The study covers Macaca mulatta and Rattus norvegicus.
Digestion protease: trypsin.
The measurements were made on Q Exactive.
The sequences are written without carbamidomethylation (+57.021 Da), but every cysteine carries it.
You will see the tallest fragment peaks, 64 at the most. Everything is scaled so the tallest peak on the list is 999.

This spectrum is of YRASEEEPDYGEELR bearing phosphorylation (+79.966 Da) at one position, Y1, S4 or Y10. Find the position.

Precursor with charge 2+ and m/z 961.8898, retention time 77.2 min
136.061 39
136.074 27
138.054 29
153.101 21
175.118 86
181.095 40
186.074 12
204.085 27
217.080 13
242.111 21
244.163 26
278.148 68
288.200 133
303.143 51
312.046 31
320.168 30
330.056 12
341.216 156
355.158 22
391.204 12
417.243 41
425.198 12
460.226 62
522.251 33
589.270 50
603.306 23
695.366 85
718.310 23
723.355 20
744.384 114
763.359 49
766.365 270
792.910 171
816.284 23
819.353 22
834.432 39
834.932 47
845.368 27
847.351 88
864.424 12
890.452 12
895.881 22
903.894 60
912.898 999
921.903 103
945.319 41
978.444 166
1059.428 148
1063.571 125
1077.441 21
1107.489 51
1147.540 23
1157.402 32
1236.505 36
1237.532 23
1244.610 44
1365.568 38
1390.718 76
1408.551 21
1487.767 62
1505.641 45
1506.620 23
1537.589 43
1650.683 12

Checked against b2 at 320.168 and b3 at 391.204: S4 fits, no fit for Y1. A modification at S4 accounts for y6 at 766.365, y8 at 978.444 and y9 at 1107.489, whereas one at Y10 does not. The position is S4, as in YRAS[+79.9663]EEEPDYGEELR.

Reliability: firm
Peak identities: 136.074 (immonium Y) | 175.118 (y1) | 288.200 (y2) | 303.143 (b2-NH3) | 320.168 (b2) | 391.204 (b3) | 417.243 (y3) | 460.226 (b4-H3PO4) | 589.270 (b5-H3PO4) | 603.306 (y5) | 718.310 (b6-H3PO4) | 766.365 (y6) | 816.284 (b6) | 847.351 (b7-H3PO4) | 912.898 (p-H3PO4++) | 945.319 (b7) | 978.444 (y8) | 1059.428 (b9-H3PO4) | 1107.489 (y9) | 1157.402 (b9) | 1365.568 (y11) | 1408.551 (b12-H3PO4) | 1505.641 (y13-H3PO4) | 1537.589 (b13-H3PO4) | 1650.683 (b14-H3PO4)